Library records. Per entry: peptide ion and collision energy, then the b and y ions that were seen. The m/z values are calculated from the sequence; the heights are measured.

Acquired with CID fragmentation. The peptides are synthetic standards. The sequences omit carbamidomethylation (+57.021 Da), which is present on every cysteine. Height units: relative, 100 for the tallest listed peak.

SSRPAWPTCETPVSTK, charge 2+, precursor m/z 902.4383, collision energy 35
331.17 9 b(3)
335.19 23 y(3)
428.23 3 b(4)
434.26 3 y(4)
442.22 2 b(8)²⁺
499.26 15 b(5)
511.74 4 y(9)²⁺
522.24 3 b(9)²⁺
531.31 47 y(5)
560.27 5 y(10)²⁺
632.36 27 y(6)
637.29 6 b(11)²⁺
653.31 4 y(11)²⁺
685.34 92 b(6)
685.81 92 b(12)²⁺
688.83 6 y(12)²⁺
735.35 13 b(13)²⁺
737.36 9 y(13)²⁺
761.40 19 y(7)
778.86 9 b(14)²⁺
782.39 15 b(7)
815.41 13 y(14)²⁺
829.39 16 b(15)²⁺
883.44 30 b(8)
921.43 7 y(8)
1022.48 10 y(9)
1043.47 13 b(9)
1119.54 97 y(10)
1172.52 53 b(10)
1273.56 100 b(11)
1305.61 73 y(11)
1370.62 2 b(12)
1376.65 2 y(12)
1469.68 67 b(13)
1473.70 47 y(13)
1556.72 19 b(14)
1629.81 6 y(14)
1657.76 13 b(15)
1716.84 1 y(15)

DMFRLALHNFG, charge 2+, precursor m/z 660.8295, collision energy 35
223.11 1 y(2)
247.07 1 b(2)
294.15 1 y(5)²⁺
332.17 1 b(5)²⁺
337.15 3 y(3)
386.21 1 y(7)²⁺
394.14 1 b(3)
424.23 1 b(7)²⁺
464.26 1 y(8)²⁺
474.21 13 y(4)
492.76 33 b(8)²⁺
537.80 2 y(9)²⁺
549.78 100 b(9)²⁺
550.24 100 b(4)
587.29 7 y(5)
603.32 12 y(10)²⁺
623.31 33 b(10)²⁺
663.33 1 b(5)
734.37 18 b(6)
771.41 2 y(7)
847.45 46 b(7)
927.52 1 y(8)
984.51 22 b(8)
1074.58 1 y(9)
1098.55 1 b(9)
1205.62 1 y(10)
1245.62 1 b(10)

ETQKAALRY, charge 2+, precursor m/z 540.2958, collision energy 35
182.08 6 y(1)
231.10 1 b(2)
244.13 1 b(4)²⁺
297.17 5 y(5)²⁺
338.18 8 y(2)
359.16 2 b(3)
361.22 4 y(6)²⁺
425.25 5 y(7)²⁺
451.27 11 y(3)
475.77 35 y(8)²⁺
487.25 3 b(4)
522.30 100 y(4)
558.29 2 b(5)
593.34 52 y(5)
629.33 2 b(6)
721.44 17 y(6)
742.41 1 b(7)
849.49 4 y(7)
898.51 2 b(8)
950.54 10 y(8)

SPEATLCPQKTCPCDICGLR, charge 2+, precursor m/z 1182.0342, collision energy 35
345.22 1 y(3)
385.17 1 b(4)
486.22 2 b(5)
505.26 3 y(4)
599.30 5 b(6)
607.30 1 b(11)²⁺
618.34 51 y(5)
626.27 1 y(10)²⁺
687.31 1 b(12)²⁺
690.32 1 y(11)²⁺
733.37 4 y(6)
754.34 1 y(12)²⁺
759.33 7 b(7)
802.87 10 y(13)²⁺
873.37 1 b(15)²⁺
882.89 14 y(14)²⁺
893.40 2 y(7)
929.91 1 b(16)²⁺
939.43 7 y(15)²⁺
984.45 2 b(9)
990.45 54 y(8)
1025.47 50 y(17)²⁺
1038.44 1 b(18)²⁺
1089.99 22 y(18)²⁺
1112.54 4 b(10)
1138.52 15 y(19)²⁺
1150.48 33 y(9)
1213.59 4 b(11)
1251.53 38 y(10)
1373.62 12 b(12)
1379.62 15 y(11)
1470.67 1 b(13)
1507.68 3 y(12)
1604.73 100 y(13)
1630.70 1 b(14)
1745.73 28 b(15)
1764.76 21 y(14)
1858.81 2 b(16)
1877.85 5 y(15)
1978.90 3 y(16)